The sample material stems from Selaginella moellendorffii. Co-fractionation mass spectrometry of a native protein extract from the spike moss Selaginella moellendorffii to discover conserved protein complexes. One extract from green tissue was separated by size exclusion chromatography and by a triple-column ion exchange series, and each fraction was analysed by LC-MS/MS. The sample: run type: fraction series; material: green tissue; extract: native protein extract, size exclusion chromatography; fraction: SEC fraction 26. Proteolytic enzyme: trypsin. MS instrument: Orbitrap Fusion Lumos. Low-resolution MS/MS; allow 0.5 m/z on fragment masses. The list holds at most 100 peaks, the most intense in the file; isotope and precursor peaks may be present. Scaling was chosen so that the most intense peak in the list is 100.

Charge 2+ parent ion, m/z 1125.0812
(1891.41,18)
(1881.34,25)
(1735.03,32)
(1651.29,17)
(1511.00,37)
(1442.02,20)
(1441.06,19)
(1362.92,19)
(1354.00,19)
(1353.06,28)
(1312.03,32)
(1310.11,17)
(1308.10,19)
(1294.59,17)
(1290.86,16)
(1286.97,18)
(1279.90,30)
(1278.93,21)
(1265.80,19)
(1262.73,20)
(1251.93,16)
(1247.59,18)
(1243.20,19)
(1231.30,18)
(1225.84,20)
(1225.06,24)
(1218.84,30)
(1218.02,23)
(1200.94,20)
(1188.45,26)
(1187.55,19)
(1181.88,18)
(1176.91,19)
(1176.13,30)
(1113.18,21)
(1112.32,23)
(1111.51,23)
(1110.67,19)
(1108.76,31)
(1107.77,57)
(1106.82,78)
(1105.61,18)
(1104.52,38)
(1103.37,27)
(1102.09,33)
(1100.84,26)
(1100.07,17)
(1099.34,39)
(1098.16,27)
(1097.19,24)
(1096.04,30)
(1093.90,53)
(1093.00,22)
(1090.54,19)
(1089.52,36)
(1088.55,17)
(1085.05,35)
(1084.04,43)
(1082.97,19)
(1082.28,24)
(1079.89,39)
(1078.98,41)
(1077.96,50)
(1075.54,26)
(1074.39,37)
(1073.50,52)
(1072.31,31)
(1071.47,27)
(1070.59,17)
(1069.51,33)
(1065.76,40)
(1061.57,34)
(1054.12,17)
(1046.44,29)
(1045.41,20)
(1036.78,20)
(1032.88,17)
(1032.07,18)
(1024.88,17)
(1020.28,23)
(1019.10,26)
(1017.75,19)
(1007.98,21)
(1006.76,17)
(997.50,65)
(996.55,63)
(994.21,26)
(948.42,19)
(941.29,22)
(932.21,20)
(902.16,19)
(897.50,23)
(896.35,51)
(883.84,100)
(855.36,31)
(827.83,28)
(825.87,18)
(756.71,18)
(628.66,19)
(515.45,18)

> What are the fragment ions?
515.45: y5
628.66: y6 +L
756.71: y7 +Q
827.83: y8 +A
1077.96: y10 +SY
1225.06: y11 +M[+15.9949]
1353.06: y12 +Q
1511.00: y14 +GT
855.36: y16++ +PT
883.84: y17++ +G
1881.34: y18 +D
941.29: y18++
1735.03: b17
1078.98: y10 isotope
1354.00: y12 isotope

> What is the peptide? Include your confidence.
AALIDGPTGTQM[+15.9949]SYAQLGVAIR
Est. probability: 0.99